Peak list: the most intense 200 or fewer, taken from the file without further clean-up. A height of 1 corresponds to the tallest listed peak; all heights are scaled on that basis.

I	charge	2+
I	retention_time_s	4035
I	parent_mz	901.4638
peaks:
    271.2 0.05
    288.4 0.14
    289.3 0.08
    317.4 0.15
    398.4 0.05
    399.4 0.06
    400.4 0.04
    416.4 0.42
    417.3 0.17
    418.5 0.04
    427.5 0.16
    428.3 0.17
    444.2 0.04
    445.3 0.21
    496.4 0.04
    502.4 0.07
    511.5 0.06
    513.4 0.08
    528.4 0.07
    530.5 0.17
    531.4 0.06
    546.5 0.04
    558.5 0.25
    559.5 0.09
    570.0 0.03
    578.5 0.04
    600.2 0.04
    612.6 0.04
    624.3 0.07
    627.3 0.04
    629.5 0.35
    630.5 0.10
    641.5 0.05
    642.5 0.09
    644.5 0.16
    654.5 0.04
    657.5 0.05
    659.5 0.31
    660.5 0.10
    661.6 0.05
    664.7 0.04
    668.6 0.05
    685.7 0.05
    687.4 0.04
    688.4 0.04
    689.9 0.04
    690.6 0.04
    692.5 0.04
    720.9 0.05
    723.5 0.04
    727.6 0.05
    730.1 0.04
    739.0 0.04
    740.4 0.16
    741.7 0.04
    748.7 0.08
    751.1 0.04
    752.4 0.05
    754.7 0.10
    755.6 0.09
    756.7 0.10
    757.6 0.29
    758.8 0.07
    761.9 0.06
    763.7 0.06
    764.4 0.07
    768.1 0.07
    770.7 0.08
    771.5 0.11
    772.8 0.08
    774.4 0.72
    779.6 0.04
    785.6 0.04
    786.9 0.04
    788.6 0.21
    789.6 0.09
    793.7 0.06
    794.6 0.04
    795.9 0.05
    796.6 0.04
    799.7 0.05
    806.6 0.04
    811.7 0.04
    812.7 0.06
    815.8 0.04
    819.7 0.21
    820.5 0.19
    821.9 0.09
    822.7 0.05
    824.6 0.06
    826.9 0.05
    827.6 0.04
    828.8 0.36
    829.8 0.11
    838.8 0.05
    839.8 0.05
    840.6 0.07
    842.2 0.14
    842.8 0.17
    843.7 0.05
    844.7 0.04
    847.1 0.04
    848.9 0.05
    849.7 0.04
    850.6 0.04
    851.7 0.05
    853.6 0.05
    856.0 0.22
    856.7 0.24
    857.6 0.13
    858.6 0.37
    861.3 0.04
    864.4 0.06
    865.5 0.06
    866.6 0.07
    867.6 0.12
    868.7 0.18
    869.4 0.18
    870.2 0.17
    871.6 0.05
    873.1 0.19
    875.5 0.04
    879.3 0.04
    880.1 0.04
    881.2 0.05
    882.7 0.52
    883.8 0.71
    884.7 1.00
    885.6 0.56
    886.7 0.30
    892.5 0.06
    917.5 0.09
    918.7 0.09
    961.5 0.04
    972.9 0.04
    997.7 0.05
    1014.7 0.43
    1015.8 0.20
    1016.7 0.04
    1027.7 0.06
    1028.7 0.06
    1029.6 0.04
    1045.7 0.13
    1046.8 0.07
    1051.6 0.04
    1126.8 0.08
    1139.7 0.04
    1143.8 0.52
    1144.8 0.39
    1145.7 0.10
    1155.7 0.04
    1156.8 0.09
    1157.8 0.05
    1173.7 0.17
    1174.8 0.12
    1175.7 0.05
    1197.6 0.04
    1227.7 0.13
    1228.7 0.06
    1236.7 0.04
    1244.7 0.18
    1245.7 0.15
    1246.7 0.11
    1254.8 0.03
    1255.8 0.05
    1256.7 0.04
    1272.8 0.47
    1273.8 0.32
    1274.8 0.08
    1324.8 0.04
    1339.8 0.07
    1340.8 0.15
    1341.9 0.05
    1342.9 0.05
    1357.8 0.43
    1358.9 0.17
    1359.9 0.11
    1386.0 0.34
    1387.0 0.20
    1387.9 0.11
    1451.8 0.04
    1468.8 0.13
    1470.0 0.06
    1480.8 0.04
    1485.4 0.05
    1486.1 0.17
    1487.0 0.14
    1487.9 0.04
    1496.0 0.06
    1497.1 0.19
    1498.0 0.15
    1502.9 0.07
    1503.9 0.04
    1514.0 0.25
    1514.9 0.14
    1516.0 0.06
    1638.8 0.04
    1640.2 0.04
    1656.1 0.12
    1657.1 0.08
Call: C(+57.02)KQLEEEQQALQK(+42.01)K (confidence 90%)
Mods: carbamidomethylation on C1 and acetylation on K13 | Calculated mass: 1800.9040 Da | Precursor error: +5.0 ppm | Explained intensity: 45% | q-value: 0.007 | Protein's organism: Homo sapiens
Fragment ions: y7 (885.6) | y9 (1143.8) | y10 (1272.8) | b11 (1357.8) | y8 (1014.7) | y9 isotope (1144.8) | b13²⁺ (828.8) | y5 (629.5) | y11 (1386.0) | y10 isotope (1273.8) | b5 (659.5) | y7 isotope (886.7) | y6 (757.6) | y12 (1514.0) | y4 (558.5) | b6 (788.6) | y3 (445.3) | y11 isotope (1387.0) | y8 isotope (1015.8) | y7-NH3 (868.7) | b10 (1244.7) | b9 (1173.7) | b3 (417.3) | b11 isotope (1358.9) | b4 (530.5) | y3-H2O (427.5) | y2 (317.4) | b10 isotope (1245.7) | b11-NH3 (1340.8) | y12 isotope (1514.9) | b8 (1045.7) | b10-NH3 (1227.7) | b12-NH3 (1468.8) | b9 isotope (1174.8) | b6-NH3 (771.5) | b5 isotope (660.5) | y5 isotope (630.5) | b7 (917.5) | b5-NH3 (642.5) | b6 isotope (789.6) | y4 isotope (559.5) | b4-NH3 (513.4) | y9-NH3 (1126.8) | b11-H2O (1339.8) | y6 isotope (758.8) | a4 (502.4) | b8 isotope (1046.8) | y12-H2O (1496.0) | b3-H2O (399.4) | b4 isotope (531.4) | b8-H2O (1027.7) | b10-NH3 isotope (1228.7) | b12-NH3 isotope (1470.0) | b5-H2O (641.5) | y8-NH3 (997.7) | b11-NH3 isotope (1341.9) | b2-H2O (271.2) | y10-NH3 (1255.8) | b9-H2O (1155.7) | y10-NH3 isotope (1256.7) | y10-H2O (1254.8)

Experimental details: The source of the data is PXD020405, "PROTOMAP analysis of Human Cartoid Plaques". Taxonomy: Homo sapiens. The sample was digested using trypsin. The fragments were produced by CID. Fragments were measured at unit resolution, so match them within 0.5 m/z.